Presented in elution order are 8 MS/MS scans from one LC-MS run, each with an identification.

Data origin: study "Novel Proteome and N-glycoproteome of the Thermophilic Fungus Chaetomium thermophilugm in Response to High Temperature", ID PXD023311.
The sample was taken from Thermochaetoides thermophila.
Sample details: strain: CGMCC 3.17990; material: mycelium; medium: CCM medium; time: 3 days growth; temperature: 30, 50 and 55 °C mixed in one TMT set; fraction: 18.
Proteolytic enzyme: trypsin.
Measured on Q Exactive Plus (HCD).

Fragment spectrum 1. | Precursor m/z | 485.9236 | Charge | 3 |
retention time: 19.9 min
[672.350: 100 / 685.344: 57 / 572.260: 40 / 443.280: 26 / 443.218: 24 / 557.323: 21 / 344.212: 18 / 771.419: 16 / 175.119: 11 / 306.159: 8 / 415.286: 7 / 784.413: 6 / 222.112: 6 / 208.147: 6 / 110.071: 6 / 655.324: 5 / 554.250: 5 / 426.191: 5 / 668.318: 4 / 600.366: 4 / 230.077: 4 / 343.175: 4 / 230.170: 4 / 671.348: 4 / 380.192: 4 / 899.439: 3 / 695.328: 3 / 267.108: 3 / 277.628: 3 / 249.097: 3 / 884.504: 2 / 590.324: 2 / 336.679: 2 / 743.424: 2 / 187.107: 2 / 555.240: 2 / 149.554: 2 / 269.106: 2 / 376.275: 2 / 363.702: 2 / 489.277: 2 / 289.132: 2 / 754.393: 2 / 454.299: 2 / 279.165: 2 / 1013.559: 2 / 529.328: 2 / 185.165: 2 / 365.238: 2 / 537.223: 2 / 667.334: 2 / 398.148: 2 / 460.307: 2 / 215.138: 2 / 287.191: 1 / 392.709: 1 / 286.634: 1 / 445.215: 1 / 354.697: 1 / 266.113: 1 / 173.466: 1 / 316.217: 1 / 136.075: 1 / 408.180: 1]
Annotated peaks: 110.07 is immonium H | 175.12 is y(1) | 222.11 is y(3)^2 | 230.08 is int. ND | 230.17 is tag ion | 249.10 is int. EH-18 | 267.11 is int. EH | 269.11 is int. HM | 277.63 is y(4)-18^2 | 286.63 is y(4)^2 | 287.19 is b(1) | 289.13 is y(2)-17 | 306.16 is y(2) | 316.22 is a(2) | 343.18 is y(5)^2 | 344.21 is b(2) | 380.19 is int. LEH | 392.71 is y(6)^2 | 398.15 is int. EHM | 415.29 is a(3) | 426.19 is y(3)-17 | 443.22 is y(3) | 443.28 is b(3) | 529.33 is a(4) | 554.25 is y(4)-18 | 557.32 is b(4) | 572.26 is y(4) | 655.32 is b(5)-17 | 667.33 is y(5)-18 | 668.32 is y(5)-17 | 672.35 is b(5) | 685.34 is y(5) | 743.42 is a(6) | 754.39 is b(6)-17 | 771.42 is b(6) | 784.41 is y(6) | 884.50 is b(7) | 899.44 is y(7)
Shortlist: {"[+229.1629]-GGVNDVLEHMR": "secure, 99%"}
Cleavages seen: 10 of 10
Residues the ladder does not order: none

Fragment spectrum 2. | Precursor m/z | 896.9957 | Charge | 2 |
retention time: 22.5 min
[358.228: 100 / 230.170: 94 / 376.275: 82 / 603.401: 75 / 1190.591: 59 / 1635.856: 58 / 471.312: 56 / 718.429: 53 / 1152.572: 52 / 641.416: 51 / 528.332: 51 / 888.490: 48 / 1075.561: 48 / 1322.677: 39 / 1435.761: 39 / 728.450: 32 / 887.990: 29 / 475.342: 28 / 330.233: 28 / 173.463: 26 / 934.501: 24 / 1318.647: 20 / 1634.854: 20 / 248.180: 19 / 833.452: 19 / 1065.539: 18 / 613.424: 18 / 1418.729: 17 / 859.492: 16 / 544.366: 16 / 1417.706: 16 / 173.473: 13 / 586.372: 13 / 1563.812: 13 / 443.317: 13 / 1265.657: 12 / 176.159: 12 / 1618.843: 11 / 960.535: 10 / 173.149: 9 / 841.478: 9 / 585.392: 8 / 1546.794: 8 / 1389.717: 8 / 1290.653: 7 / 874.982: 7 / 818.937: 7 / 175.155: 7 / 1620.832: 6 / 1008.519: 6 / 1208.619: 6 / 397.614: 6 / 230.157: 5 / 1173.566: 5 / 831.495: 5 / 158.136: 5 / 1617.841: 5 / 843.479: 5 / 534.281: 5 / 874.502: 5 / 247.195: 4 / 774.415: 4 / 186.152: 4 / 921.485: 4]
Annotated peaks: 230.17 is tag ion | 330.23 is a(1) | 358.23 is b(1) | 376.28 is y(1) | 443.32 is a(2) | 471.31 is b(2) | 475.34 is y(2) | 528.33 is b(3) | 585.39 is y(3)-18 | 586.37 is y(3)-17 | 603.40 is y(3) | 613.42 is a(4) | 641.42 is b(4) | 718.43 is y(4) | 728.45 is b(5) | 831.50 is a(6) | 833.45 is y(5) | 841.48 is b(6)-18 | 859.49 is b(6) | 887.99 is p-18^2 | 888.49 is p-18^2 isotope | 934.50 is y(6) | 960.54 is b(7) | 1065.54 is y(7) | 1075.56 is b(8) | 1152.57 is y(8) | 1173.57 is b(9)-17 | 1190.59 is b(9) | 1265.66 is y(9) | 1290.65 is a(10) | 1318.65 is b(10) | 1322.68 is y(10) | 1389.72 is a(11) | 1417.71 is b(11) | 1418.73 is y(11)-17 | 1435.76 is y(11)
Shortlist: {"[+229.1629]-QLGLSMTDDQVK[+229.1629]": "secure, 99%"}
Cleavages seen: 11 of 11
Residues the ladder does not order: none

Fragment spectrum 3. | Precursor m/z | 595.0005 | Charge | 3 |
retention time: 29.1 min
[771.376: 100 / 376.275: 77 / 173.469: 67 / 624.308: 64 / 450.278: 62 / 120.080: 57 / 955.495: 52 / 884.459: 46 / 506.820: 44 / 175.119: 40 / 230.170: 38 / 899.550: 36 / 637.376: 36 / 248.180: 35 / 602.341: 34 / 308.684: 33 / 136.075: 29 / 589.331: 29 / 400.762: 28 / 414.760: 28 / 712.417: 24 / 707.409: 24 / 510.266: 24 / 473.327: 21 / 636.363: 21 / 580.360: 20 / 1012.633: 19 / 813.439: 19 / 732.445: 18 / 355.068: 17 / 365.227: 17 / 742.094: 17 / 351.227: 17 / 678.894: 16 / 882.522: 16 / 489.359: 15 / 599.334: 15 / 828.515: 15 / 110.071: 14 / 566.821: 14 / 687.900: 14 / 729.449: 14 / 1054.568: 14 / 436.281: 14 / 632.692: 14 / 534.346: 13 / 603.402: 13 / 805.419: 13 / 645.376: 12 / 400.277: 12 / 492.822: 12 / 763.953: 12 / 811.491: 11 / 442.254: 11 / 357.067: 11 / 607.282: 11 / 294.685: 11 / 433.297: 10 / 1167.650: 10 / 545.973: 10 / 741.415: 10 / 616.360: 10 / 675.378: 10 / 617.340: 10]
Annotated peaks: 120.08 is immonium F | 136.08 is immonium Y | 175.12 is y(1) | 230.17 is tag ion | 308.68 is b(3)^2 | 365.23 is b(4)^2 | 414.76 is b(5)^2 | 450.28 is b(6)^2 | 506.82 is b(7)^2 | 510.27 is y(4) | 589.33 is p-17^3 | 599.33 is b(3)-17 | 607.28 is y(5)-17 | 616.36 is b(3) | 624.31 is y(5) | 637.38 is b(9)^2 | 678.89 is b(10)-18^2 | 687.90 is b(10)^2 | 712.42 is b(4)-17 | 729.45 is b(4) | 771.38 is y(6) | 811.49 is b(5)-17 | 828.52 is b(5) | 882.52 is b(6)-17 | 884.46 is y(7) | 899.55 is b(6) | 955.50 is y(8) | 1012.63 is b(7) | 1054.57 is y(9) | 1167.65 is y(10)
Shortlist: {"[+229.1629]-RTELVALFNTYAR": "probable, 90%"}
Cleavages seen: 9 of 12
Residues the ladder does not order: R1-E3, Y11-A12

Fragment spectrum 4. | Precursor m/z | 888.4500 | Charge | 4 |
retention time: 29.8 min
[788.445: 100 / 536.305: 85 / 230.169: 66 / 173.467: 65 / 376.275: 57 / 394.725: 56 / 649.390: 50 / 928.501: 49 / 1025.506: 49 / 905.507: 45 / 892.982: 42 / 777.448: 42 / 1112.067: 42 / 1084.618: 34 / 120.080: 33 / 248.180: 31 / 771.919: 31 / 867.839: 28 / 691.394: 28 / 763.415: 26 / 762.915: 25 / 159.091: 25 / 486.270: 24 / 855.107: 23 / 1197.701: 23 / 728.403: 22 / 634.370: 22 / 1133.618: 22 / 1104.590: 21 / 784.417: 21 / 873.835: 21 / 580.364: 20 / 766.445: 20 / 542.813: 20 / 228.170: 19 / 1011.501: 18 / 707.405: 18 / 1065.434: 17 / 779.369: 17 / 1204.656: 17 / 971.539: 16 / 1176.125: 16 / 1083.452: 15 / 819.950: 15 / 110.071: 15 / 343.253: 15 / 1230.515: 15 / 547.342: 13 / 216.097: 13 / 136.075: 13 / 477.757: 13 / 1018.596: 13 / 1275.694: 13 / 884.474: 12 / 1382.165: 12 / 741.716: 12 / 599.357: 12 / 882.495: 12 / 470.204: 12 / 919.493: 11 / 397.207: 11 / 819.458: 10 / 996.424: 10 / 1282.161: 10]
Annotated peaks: 120.08 is immonium F | 136.08 is immonium Y | 159.09 is immonium W | 230.17 is tag ion | 376.28 is y(1) | 394.73 is y(6)^2 | 397.21 is int. PLAD | 547.34 is y(3) | 634.37 is y(4) | 691.39 is y(5) | 707.41 is int. YWK[+229.1629] | 779.37 is b(5) | 788.45 is y(6) | 996.42 is b(7) | 1025.51 is b(13)^2 | 1065.43 is b(8)-18 | 1083.45 is b(8) | 1104.59 is y(16)^2 | 1230.52 is b(9) | 1382.17 is b(20)^2
Shortlist: {"[+229.1629]-AFC[+57.0215]GNC[+57.0215]GSFIYWK[+229.1629]PLADSTEPGSGNK[+229.1629]": "probable, 90%"}
Cleavages seen: 11 of 25
Residues the ladder does not order: A1-N5, C6-G7, Y11-K13, P14-E20, G24-N25

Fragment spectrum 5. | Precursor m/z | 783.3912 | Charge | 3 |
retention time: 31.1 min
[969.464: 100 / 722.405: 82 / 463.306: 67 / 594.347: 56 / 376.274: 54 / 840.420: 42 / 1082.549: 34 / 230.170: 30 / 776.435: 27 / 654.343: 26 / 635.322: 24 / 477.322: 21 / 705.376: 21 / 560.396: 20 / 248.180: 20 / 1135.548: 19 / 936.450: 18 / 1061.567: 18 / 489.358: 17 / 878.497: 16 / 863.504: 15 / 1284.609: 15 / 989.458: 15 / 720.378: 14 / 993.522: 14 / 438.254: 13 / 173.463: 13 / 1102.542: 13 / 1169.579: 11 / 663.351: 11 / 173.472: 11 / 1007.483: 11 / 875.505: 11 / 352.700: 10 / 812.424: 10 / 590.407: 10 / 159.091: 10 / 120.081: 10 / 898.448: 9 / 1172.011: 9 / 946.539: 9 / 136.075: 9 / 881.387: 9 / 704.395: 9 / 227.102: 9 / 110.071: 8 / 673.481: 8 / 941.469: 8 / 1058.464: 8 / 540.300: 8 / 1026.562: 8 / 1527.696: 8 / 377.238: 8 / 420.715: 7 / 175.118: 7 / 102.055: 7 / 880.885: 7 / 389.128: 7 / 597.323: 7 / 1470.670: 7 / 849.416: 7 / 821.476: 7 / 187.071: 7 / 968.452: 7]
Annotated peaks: 102.06 is immonium E | 120.08 is immonium F | 136.08 is immonium Y | 159.09 is immonium W | 187.07 is int. DA | 230.17 is tag ion | 352.70 is y(4)-18^2 | 376.27 is y(1) | 377.24 is b(1) | 389.13 is int. SDAD | 463.31 is y(2) | 540.30 is b(2) | 594.35 is y(3) | 597.32 is b(3) | 654.34 is b(4) | 704.40 is y(4)-18 | 705.38 is y(4)-17 | 722.41 is y(4) | 812.42 is a(5) | 821.48 is y(5) | 840.42 is b(5) | 878.50 is y(6) | 941.47 is a(6) | 969.46 is b(6) | 993.52 is y(7) | 1082.55 is b(7) | 1169.58 is b(8) | 1284.61 is b(9) | 1470.67 is b(11) | 1527.70 is b(12)
Shortlist: {"[+229.1629]-FYGGWELSDADGVQMSK[+229.1629]": "secure, 99%"}
Cleavages seen: 16 of 16
Residues the ladder does not order: none

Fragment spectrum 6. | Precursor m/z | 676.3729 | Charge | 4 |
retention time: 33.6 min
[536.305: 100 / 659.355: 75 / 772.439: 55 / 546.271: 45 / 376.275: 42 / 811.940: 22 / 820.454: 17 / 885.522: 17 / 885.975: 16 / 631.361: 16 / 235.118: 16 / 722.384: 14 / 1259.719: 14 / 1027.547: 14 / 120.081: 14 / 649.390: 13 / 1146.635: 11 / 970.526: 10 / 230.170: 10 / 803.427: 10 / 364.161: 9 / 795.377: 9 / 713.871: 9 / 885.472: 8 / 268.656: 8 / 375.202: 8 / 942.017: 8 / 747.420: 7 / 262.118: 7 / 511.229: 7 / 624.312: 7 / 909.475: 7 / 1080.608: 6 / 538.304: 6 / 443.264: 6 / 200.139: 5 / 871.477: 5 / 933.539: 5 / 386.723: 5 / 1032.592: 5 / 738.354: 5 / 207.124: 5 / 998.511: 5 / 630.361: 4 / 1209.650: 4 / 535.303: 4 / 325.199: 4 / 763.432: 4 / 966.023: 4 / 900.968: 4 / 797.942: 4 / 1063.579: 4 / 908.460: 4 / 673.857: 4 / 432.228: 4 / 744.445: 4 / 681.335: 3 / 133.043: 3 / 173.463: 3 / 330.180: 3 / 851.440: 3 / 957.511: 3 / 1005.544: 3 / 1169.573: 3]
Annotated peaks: 120.08 is immonium F | 133.04 is immonium C(cam) | 207.12 is int. PH-28 | 230.17 is tag ion | 235.12 is int. PH | 262.12 is int. FN | 268.66 is y(2)^2 | 325.20 is y(3)^2 | 364.16 is int. PHE | 375.20 is int. IFN | 376.28 is y(1) | 432.23 is b(2) | 511.23 is int. PHEF | 536.31 is y(2) | 546.27 is b(3) | 624.31 is int. PHEFI | 631.36 is a(4) | 649.39 is y(3) | 659.36 is b(4) | 673.86 is y(9)^2 | 681.34 is int. PHEFIG | 713.87 is y(10)-17^2 | 722.38 is y(10)^2 | 744.45 is a(5) | 747.42 is b(11)^2 | 763.43 is y(4) | 772.44 is b(5) | 803.43 is y(5)-17 | 811.94 is b(12)^2 | 820.45 is y(5) | 885.47 is b(13)^2 | 885.52 is b(6) | 885.98 is b(13)^2 isotope | 900.97 is y(13)-17^2 | 909.48 is y(13)^2 | 933.54 is y(6) | 942.02 is b(14)^2 | 957.51 is y(14)-17^2 | 966.02 is y(14)^2 | 970.53 is b(15)^2 | 1027.55 is b(16)^2 | 1032.59 is b(7) | 1063.58 is y(7)-17 | 1080.61 is y(7) | 1146.64 is b(8) | 1209.65 is y(8) | 1259.72 is b(9)
Shortlist: {"[+229.1629]-DSNILIFNLPHEFIGNIC[+57.0215]K[+229.1629]": "secure, 99%"}
Cleavages seen: 17 of 18
Residues the ladder does not order: D1-S2

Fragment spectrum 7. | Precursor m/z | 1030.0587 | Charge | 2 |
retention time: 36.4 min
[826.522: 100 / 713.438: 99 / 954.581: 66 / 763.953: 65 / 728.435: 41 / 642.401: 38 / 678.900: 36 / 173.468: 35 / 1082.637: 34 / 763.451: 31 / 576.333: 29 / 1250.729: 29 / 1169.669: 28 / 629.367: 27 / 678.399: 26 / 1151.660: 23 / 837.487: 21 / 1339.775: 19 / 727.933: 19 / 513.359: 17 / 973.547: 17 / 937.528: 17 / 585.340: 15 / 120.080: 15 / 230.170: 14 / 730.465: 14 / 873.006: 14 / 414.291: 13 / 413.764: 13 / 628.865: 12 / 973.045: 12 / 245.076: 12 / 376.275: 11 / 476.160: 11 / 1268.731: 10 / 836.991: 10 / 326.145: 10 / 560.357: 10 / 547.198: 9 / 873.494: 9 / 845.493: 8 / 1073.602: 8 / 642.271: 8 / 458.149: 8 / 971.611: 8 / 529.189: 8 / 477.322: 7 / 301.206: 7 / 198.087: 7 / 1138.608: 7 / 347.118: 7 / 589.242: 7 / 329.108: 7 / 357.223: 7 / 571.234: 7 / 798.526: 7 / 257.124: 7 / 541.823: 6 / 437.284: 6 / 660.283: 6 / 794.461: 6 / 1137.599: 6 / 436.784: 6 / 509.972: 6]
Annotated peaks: 230.17 is tag ion | 245.08 is int. DE | 257.12 is int. QQ | 301.21 is b(1) | 347.12 is int. SGSD | 414.29 is b(2) | 513.36 is b(3) | 642.40 is b(4) | 713.44 is b(5) | 798.53 is a(6) | 826.52 is b(6) | 954.58 is b(7) | 1082.64 is b(8) | 1151.66 is b(9)-18 | 1169.67 is b(9) | 1250.73 is b(10)-18 | 1268.73 is b(10) | 1339.78 is b(11)
Shortlist: {"[+229.1629]-AIVEAIQQSVASGSDELL": "secure, 99%"}
Cleavages seen: 11 of 17
Residues the ladder does not order: S12-L18

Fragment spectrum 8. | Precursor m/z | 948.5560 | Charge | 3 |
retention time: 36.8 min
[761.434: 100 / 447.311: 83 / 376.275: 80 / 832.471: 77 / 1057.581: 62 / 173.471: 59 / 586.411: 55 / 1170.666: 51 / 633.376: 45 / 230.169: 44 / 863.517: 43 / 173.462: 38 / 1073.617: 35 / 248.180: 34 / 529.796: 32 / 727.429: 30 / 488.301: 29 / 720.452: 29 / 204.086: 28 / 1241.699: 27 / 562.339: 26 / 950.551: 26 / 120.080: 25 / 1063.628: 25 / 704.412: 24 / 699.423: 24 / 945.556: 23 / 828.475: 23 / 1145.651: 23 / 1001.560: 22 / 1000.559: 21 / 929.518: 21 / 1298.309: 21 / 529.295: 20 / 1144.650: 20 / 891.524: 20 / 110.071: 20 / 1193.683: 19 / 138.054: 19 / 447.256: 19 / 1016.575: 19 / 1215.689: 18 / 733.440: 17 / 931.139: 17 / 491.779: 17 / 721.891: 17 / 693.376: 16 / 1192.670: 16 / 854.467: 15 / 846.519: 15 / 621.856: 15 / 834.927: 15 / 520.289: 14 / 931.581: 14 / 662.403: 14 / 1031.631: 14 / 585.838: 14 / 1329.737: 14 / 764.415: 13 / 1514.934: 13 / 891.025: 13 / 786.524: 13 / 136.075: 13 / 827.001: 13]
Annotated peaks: 110.07 is immonium H | 136.08 is immonium Y | 230.17 is tag ion | 376.28 is y(1) | 720.45 is b(4) | 863.52 is y(5) | 891.03 is b(14)^2 | 891.52 is b(14)^2 isotope | 950.55 is y(6) | 1031.63 is b(7) | 1063.63 is y(7) | 1192.67 is y(8) | 1193.68 is y(8) isotope | 1329.74 is y(9) | 1514.93 is b(12)
Shortlist: {"[+229.1629]-ILTYPITIGSILHELSPYNIK[+229.1629]": "probable, 90%"}
Cleavages seen: 8 of 20
Residues the ladder does not order: I1-Y4, P5-T7, I8-L12, P17-I20